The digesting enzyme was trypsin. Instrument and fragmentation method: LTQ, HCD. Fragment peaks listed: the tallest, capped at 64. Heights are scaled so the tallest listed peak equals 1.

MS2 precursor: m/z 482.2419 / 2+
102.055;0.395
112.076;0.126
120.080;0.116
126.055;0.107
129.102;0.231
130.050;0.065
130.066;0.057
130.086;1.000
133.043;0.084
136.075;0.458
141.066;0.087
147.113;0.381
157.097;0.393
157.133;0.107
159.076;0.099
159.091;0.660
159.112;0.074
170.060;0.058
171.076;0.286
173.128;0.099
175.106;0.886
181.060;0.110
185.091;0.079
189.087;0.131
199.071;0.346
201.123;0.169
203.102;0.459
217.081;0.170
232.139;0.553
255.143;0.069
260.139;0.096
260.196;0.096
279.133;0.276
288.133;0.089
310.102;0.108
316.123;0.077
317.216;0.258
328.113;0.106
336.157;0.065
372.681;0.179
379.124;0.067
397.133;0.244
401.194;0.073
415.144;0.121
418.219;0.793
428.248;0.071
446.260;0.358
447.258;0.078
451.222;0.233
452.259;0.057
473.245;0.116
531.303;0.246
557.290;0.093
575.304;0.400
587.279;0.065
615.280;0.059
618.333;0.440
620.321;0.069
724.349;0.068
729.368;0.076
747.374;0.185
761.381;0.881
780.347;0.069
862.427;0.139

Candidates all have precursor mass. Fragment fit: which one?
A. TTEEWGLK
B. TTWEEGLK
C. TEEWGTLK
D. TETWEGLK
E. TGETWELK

TTWEEGLK, candidate B.

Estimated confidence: 99%
Assignments: 147.11 is y1, 260.20 is y2, 317.22 is y3, 446.26 is y4, 575.30 is y5, 761.38 is y6, 862.43 is y7, 203.10 is b2, 129.10 is y1-H2O, 130.09 is y1-NH3, 428.25 is y4-H2O, 557.29 is y5-H2O, 372.68 is y6-NH3²⁺, 185.09 is b2-H2O, 175.11 is a2, 260.14 is TW-CO internal, 288.13 is TW internal, 102.06 is immonium E, 159.09 is immonium W